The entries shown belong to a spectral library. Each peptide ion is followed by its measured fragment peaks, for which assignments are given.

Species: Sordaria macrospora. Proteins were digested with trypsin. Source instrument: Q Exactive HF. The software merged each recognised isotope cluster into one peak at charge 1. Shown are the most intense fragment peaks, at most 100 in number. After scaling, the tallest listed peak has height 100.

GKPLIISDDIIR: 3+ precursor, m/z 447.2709
96.532	2	?
101.071	2	?
102.055	3	?
110.072	9	?
118.105	2	?
120.081	21	?
129.102	33	?
130.087	2	?
136.076	18	?
141.102	2	?
143.118	2	?
147.113	12	?
149.023	6	?
149.045	2	?
157.061	3	?
157.133	2	?
158.093	3	y1-17
159.077	3	?
159.091	2	?
167.055	7	?
169.098	3	b2-17
171.149	3	?
172.073	3	?
173.129	12	?
175.071	3	?
175.119	30	y1
177.103	2	?
180.101	2	?
183.149	14	?
185.129	2	?
186.124	12	b2
187.145	2	?
197.129	3	?
199.181	80	?
201.122	8	?
203.067	6	?
211.144	34	?
215.138	3	?
222.382	6	?
226.117	2	?
227.175	37	?
228.174	3	?
233.165	7	?
241.179	3	?
248.160	5	?
261.158	4	?
271.176	6	y2-17
281.196	3	?
288.202	20	y2
299.207	7	?
304.161	7	?
315.168	3	?
318.093	10	internal-SDD
324.228	29	internal-PLI
341.219	3	?
343.014	6	?
359.027	24	?
361.026	68	?
369.260	8	?
379.234	6	b4-17
388.220	2	?
396.262	11	b4
401.287	28	y3
402.239	2	?
406.231	27	?
431.174	3	internal-ISDD
437.309	2	internal-PLII
452.322	3	internal-KPLI
478.227	2	?
480.317	3	?
481.345	7	?
488.321	2	?
492.319	15	b5-17
500.272	4	?
506.303	2	?
509.344	41	b5
516.314	38	y4
535.289	2	?
553.299	40	?
584.347	3	?
598.314	2	?
614.827	2	?
618.319	2	?
622.432	2	b6
626.332	2	?
629.318	2	?
631.342	32	y5
648.369	7	?
666.382	100	?
680.364	2	?
694.370	10	?
700.356	6	y6-18
715.415	2	?
718.373	93	y6
779.464	37	?
793.430	2	?
813.436	2	y7-18
831.455	13	y7
862.475	6	?
1362.796	2	?
Reliability: near certain, 98%

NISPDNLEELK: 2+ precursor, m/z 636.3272
88.040	3	imm. D
98.061	1	?
110.072	4	?
120.081	10	?
126.055	3	?
129.102	5	y1-18
130.086	1	y1-17
136.076	4	?
141.102	7	?
143.118	2	?
147.113	7	y1
155.118	13	?
157.098	3	internal-SP-28
167.118	1	?
173.129	3	internal-IS-28
175.119	4	?
183.113	16	internal-IS-18
185.092	2	internal-SP
185.165	4	?
187.145	1	?
195.112	1	?
200.139	100	a2
201.123	4	internal-IS
211.108	12	b2-17
213.088	2	internal-PD
213.159	4	?
223.156	1	?
228.134	38	b2
228.161	1	?
234.123	4	?
256.129	5	?
260.198	6	y2
262.118	6	?
281.110	2	?
297.155	1	b3-18
298.138	6	b3-17
315.166	9	b3
319.140	5	?
327.129	5	internal-PDN
343.204	1	?
345.213	2	?
371.228	3	y3-18
389.240	4	y3
412.219	1	b4
414.160	2	internal-SPDN
440.213	3	internal-PDNL
471.268	1	?
490.780	1	?
513.760	1	y9-18^2+
518.282	6	y4
527.241	2	b5
539.306	9	?
539.800	1	?
551.242	1	?
569.256	3	internal-PDNLE
572.343	2	?
584.358	2	?
587.833	5	?
631.372	3	y5
656.292	3	?
681.271	1	?
698.299	4	internal-PDNLEE
745.409	10	y6
760.393	1	?
768.301	1	?
785.328	4	?
788.387	4	?
794.372	1	?
811.385	2	?
840.475	9	?
841.460	2	?
860.440	8	y7
870.426	1	?
898.414	2	?
953.553	2	?
957.489	71	y8
980.550	2	?
1010.572	5	?
1026.509	3	y9-18
1044.521	84	y9
1059.542	3	?
1077.608	4	?
1167.583	4	?
1206.635	5	?
Reliability: near certain, 99%

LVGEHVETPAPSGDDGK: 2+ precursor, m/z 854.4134
129.102	3	y1-18
147.113	2	y1
157.099	1	internal-VG
185.166	6	a2
204.134	10	y2
209.138	2	internal-HV-28
237.134	3	internal-HV
266.658	1	?
270.182	3	b3
306.118	2	internal-GEH-18
319.161	9	y3
324.131	6	internal-GEH
472.169	2	internal-PSGDD
491.215	7	y5
508.290	6	a5
522.271	1	?
536.286	17	b5
578.241	2	y6
607.357	8	a6
635.356	16	b6
653.284	2	?
657.283	6	y7-18
675.295	37	y7
746.339	2	y8
747.330	2	?
764.389	10	b7
797.871	2	y16^2+
825.379	2	y9-18
832.393	2	?
843.385	33	y9
847.429	6	b8-18
865.445	11	b8
944.440	10	y10
945.422	2	?
1033.539	12	b10
1034.529	2	?
1055.464	7	y11-18
1073.468	17	y11
1172.547	14	y12
1309.603	18	y13
1369.953	3	?
1495.662	14	y15
1689.799	18	?
1707.817	100	precursor
Reliability: near certain, 99%

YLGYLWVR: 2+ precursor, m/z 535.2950
84.045	3	?
84.081	4	?
86.097	42	imm. L/I
87.056	3	?
91.055	3	?
101.071	1	?
102.055	2	?
110.072	5	?
119.049	3	?
120.081	11	?
129.103	6	?
130.066	1	?
130.087	2	?
136.076	91	imm. Y
143.118	6	internal-LG-28
147.113	4	?
149.045	2	?
155.081	2	?
159.092	5	imm. W
167.055	5	?
171.113	2	internal-LG
173.129	3	?
175.119	15	y1
183.150	2	?
185.165	1	?
187.144	2	?
199.181	2	?
201.123	6	?
204.137	1	?
211.144	2	?
213.123	1	?
215.140	2	?
222.446	2	?
229.119	4	?
229.154	1	?
239.093	1	?
249.160	58	a2
257.160	3	y2-17
260.197	2	?
269.125	2	?
272.172	5	?
274.187	2	y2
277.154	10	b2
281.051	3	?
299.062	23	?
334.176	10	b3
340.194	2	?
344.976	3	?
359.027	4	?
415.037	8	?
443.239	4	y3-17
460.268	7	y3
486.297	2	?
518.294	3	?
573.351	12	y4
602.331	3	?
701.399	3	?
736.413	8	y5
743.444	2	?
793.436	100	y6
842.508	2	?
906.519	16	y7
Reliability: near certain, 99%

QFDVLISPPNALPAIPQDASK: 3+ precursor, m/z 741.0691
157.098	4	internal-SP-28
159.077	1	internal-AS
166.097	1	?
167.056	2	?
169.097	11	internal-PA
171.114	2	?
173.128	1	?
175.120	1	?
185.092	4	internal-SP
187.108	4	?
197.129	1	?
199.182	1	internal-LI-28
211.145	1	internal-LP
212.140	2	?
227.175	2	internal-LI
231.114	1	?
234.145	2	y2
239.096	1	?
240.133	1	?
244.165	1	?
254.149	7	?
259.106	2	b2-17
263.140	2	?
272.160	2	?
282.181	4	internal-ALP
283.139	6	internal-PNA
299.061	18	?
309.156	5	internal-PPN
310.211	1	?
314.207	1	internal-LIS
338.207	8	?
341.144	4	internal-PQD
344.978	1	?
352.197	4	?
355.066	1	?
359.028	7	?
374.134	13	b3-17
380.192	9	internal-PPNA
395.229	6	internal-ISPP
396.181	1	?
412.182	4	internal-PQDA
415.034	1	?
420.208	4	y4
445.208	37	?
449.213	1	?
450.271	2	?
465.281	6	?
467.224	13	?
473.203	53	b4-17
476.244	1	?
478.265	30	?
493.278	20	internal-PPNAL
496.276	8	?
511.281	2	y10-18^2+
549.338	7	?
551.321	4	?
552.315	3	?
558.276	1	?
562.296	7	?
563.287	5	?
577.335	8	?
580.309	22	?
586.288	25	b5-17
595.344	1	?
608.343	7	?
627.311	5	y6-18
645.320	66	y6
661.364	4	y13^2+
675.373	1	?
693.389	11	?
699.371	2	b6-17
709.750	2	?
723.363	22	?
758.408	8	y7
774.450	7	?
786.400	2	b7-17
788.429	2	?
803.416	4	?
829.441	6	y8
852.416	2	?
859.439	1	?
861.485	2	?
870.436	61	?
909.487	1	?
926.494	100	y9
931.501	1	?
960.472	1	?
969.500	17	?
1039.575	7	y10
1040.560	1	?
1070.548	3	?
1109.564	7	?
1127.563	5	?
1165.590	3	b11-17
1300.625	1	?
1321.693	10	y13
1323.713	1	?
1418.764	78	y14
1446.745	8	b14-17
1505.802	2	y15
Reliability: near certain, 99%

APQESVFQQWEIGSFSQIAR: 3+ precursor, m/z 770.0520
159.092	51	imm. W
169.134	9	?
173.129	10	?
175.120	17	y1
183.149	7	?
185.128	4	?
187.144	8	?
193.097	18	?
197.129	9	?
199.107	6	?
201.125	10	?
207.113	26	?
213.086	5	?
215.139	11	?
221.092	16	?
223.108	8	?
226.118	8	?
227.102	12	?
228.135	3	?
235.108	11	?
242.149	7	?
243.134	6	?
244.165	8	?
246.156	8	y2
251.102	9	?
276.132	6	?
280.165	6	?
298.176	6	?
299.101	4	?
331.208	17	?
355.160	11	internal-PQE
357.175	7	?
423.225	11	?
446.235	10	?
447.226	8	?
448.224	8	?
487.295	7	y4
517.312	10	?
527.284	7	?
547.283	19	?
567.770	4	?
574.333	21	y5
576.316	7	?
594.288	11	b6-18
609.334	6	?
612.297	12	b6
616.380	24	?
660.361	11	?
715.442	7	?
721.394	9	y6
741.351	5	b7-18
759.369	19	b7
776.386	6	?
777.454	9	?
799.442	10	?
808.441	17	y7
818.441	13	?
829.494	18	?
843.411	9	?
844.426	14	?
847.431	10	y8-18
865.451	100	y8
887.421	11	b8
902.443	9	?
926.470	6	?
934.445	4	?
940.516	4	?
957.545	14	?
958.533	7	?
959.514	12	?
960.516	64	y9-18
965.453	9	?
973.590	18	?
974.575	8	?
978.539	51	y9
1011.510	16	?
1015.481	30	b9
1020.499	22	?
1024.433	10	?
1048.494	32	?
1072.557	5	?
1078.545	13	?
1089.563	6	y10-18
1107.580	24	y10
1137.526	9	?
1142.548	8	?
1143.533	9	?
1174.642	10	?
1220.551	9	?
1220.588	5	?
1231.657	10	?
1234.571	11	?
1238.547	6	?
1247.570	10	?
1293.646	6	y11
1330.598	13	b11
1332.653	4	?
1335.606	14	?
1361.655	7	?
1475.719	8	?
Reliability: near certain, 99%